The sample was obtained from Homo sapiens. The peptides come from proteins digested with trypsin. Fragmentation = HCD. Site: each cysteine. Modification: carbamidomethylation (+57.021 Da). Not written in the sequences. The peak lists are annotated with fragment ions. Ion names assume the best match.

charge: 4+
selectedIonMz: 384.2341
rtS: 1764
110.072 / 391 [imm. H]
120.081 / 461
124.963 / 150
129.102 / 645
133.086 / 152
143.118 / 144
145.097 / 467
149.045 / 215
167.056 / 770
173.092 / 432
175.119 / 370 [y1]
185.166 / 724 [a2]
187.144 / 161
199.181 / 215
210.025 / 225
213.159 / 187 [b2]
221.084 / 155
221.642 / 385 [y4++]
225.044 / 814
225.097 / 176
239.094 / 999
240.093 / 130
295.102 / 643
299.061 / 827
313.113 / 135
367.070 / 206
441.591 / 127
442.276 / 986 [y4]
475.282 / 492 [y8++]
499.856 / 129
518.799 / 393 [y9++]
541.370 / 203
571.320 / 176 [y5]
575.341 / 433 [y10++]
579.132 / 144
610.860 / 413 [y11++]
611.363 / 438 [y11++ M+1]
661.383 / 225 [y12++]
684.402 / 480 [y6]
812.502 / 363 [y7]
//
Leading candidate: VLTALSHKLEPAVR (0.99)
Theoretical neutral mass: 1532.9039 Da
Explained intensity: 43%
Species: Homo sapiens
Neutral mass: 1532.907 Da
Order not shown by the fragments: V1-L2, P11-V13